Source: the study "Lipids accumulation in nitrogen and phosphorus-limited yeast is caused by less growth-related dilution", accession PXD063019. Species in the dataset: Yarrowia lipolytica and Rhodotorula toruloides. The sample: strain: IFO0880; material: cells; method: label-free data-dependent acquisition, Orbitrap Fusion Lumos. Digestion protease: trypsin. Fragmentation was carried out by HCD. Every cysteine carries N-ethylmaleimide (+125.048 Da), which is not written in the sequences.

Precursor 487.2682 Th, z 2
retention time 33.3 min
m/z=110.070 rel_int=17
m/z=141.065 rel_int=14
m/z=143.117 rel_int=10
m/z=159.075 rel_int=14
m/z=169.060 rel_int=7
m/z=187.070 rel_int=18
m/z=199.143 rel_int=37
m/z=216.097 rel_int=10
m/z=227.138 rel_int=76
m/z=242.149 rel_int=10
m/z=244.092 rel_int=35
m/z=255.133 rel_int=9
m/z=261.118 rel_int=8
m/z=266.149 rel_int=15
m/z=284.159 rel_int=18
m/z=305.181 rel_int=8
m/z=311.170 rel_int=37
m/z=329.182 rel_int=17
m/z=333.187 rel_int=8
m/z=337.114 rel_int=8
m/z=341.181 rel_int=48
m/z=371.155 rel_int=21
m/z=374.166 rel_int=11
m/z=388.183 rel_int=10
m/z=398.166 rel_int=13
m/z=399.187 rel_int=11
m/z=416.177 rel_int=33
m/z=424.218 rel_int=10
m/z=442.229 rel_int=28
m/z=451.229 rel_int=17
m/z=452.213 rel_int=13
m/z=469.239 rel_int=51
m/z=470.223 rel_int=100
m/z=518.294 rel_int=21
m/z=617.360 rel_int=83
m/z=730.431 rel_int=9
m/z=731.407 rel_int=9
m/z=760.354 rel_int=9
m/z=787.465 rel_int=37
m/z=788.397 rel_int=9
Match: ADGIVNVSAK (confident)
Formula: C41H72N12O15
Calculated monoisotopic mass: 972.5240 Da
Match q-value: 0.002
Specificity: one end was not made by the enzyme
Labelled peaks: 305.181: y(3), 518.294: y(5), 617.360: y(6), 787.465: y(8), 187.070: b(2), 244.092: b(3), 169.060: b(2)-H2O, 159.075: a(2), 216.097: a(3)